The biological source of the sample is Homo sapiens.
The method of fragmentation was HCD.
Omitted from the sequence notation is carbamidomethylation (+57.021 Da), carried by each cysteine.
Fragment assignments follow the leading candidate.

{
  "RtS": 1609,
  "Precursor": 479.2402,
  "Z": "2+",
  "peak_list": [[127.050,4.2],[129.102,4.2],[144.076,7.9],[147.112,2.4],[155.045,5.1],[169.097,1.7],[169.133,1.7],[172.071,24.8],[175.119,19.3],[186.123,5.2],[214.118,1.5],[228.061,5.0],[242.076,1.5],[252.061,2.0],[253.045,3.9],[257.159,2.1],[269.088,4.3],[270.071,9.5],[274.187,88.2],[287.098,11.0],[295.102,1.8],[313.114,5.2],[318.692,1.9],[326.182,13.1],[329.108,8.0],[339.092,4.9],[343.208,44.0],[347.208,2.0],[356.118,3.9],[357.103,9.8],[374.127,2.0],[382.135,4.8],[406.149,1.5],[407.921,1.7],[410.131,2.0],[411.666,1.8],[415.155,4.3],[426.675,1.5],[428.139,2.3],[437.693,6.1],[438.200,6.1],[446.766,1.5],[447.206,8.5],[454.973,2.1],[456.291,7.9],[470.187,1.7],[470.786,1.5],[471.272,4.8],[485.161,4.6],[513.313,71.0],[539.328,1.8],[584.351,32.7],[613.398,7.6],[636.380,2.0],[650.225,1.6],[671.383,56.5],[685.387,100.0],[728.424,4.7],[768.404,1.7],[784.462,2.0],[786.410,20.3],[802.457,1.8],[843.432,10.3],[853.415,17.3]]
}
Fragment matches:
144.08,a2
155.05,b2-NH3
169.10,internal PA
172.07,b2
175.12,y1
257.16,y5++
269.09,b3-H2O
270.07,b3-NH3
287.10,b3
326.18,y3-NH3
343.21,y3
356.12,b4-H2O
357.10,b4-NH3
374.13,b4
428.14,b5-NH3
456.29,y4
485.16,b6-NH3
513.31,y5
584.35,y6
671.38,y7
768.40,y8-H2O
786.41,y8
843.43,y9
Leading candidate: NGDSAGLPAR
Est. probability: 0.99
PTMs: none
Chemical formula: C38H64N14O15
Explained intensity: 52%
Protein match: Ubiquitin-like modifier-activating enzyme ATG7 (ATG7, O95352)
Location: 53-62
Precursor neutral mass: 956.466 Da
Order not shown by the fragments: P8-A9